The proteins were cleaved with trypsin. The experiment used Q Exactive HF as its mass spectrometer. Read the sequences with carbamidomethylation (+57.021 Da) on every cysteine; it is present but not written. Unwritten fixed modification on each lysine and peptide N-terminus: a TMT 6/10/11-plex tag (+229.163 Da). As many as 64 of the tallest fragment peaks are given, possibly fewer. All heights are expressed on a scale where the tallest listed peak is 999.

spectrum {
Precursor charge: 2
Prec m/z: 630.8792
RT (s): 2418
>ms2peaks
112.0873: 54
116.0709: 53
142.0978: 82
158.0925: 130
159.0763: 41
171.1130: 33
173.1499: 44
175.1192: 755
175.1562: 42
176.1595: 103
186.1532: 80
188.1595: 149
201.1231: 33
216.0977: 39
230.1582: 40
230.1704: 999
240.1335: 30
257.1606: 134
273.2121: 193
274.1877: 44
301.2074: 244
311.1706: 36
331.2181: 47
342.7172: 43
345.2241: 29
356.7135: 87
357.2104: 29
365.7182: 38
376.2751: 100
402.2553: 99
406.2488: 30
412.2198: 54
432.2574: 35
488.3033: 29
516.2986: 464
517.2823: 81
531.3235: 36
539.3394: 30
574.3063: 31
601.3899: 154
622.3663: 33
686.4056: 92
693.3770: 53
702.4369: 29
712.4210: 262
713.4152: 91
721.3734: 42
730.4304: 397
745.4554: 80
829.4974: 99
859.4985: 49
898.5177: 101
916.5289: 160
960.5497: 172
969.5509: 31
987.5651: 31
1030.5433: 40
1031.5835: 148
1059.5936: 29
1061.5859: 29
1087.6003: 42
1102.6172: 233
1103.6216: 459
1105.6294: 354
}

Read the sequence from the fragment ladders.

Taking the precursor at m/z 630.8792 with its charge of 2+, we get a neutral mass of 1259.744 Da.

The y ions, taken from the C-terminus, build up from water plus a proton (19.018):
y1 175.1192: +156.1014 = R
y2 274.1877: +99.0685 = V
y3 345.2241: +71.0364 = A
y4 432.2574: +87.0333 = S
y5 531.3235: +99.0661 = V
y7 745.4554: +214.1319 = a gap consistent with L/I + T
y8 859.4985: +114.0431 = N
y9 960.5497: +101.0512 = T
Step from the last y ion to MH+: 300.20 = A with the terminal +229.16

b series, read from the N-terminus, starting from a proton (1.007):
b1 301.2074: +300.2001 = A with the terminal +229.16
b2 402.2553: +101.0479 = T
b3 516.2986: +114.0433 = N
b5 730.4304: +214.1318 = a gap consistent with L/I + T
b6 829.4974: +99.0670 = V
b7 916.5289: +87.0315 = S
b8 987.5651: +71.0362 = A
Delta (MH+ - H2O - last b): 255.18 = a gap consistent with R + V

These steps get as far as ATN<gap 214.1318>VSAVR, leaving the gaps open.

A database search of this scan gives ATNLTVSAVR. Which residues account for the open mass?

214.1318 Da is LT, whose residues add up to 214.132.
Total: 1259.740 Da calculated, 1259.744 Da from the precursor.

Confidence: 99%
Identified fragments: 112.0873: imm R-NH3, 158.0925: y1-NH3+, 159.0763: int. SA, 171.1130: int. AV, 175.1192: y1+, 201.1231: int. TV, 216.0977: int. TN, 230.1704: intact tag, 257.1606: y2-NH3+, 273.2121: a1+, 274.1877: y2+, 301.2074: b1+, 345.2241: y3+, 357.2104: int. VSAV, 402.2553: b2+, 432.2574: y4+, 488.3033: a3+, 516.2986: b3+, 531.3235: y5+, 622.3663: parent-NH3++, 702.4369: a5+, 712.4210: b5-H2O+, 730.4304: b5+, 745.4554: y7+, 829.4974: b6+, 859.4985: y8+, 898.5177: b7-H2O+, 916.5289: b7+, 960.5497: y9+, 969.5509: b8-H2O+, 987.5651: b8+
Looks chimeric with: TGEGFYK, charge 2, m/z 630.36; its peaks: 376.2751: y1+, 517.2823: b3+, 539.3394: y2+, 574.3063: b4+, 686.4056: y3+, 721.3734: b5+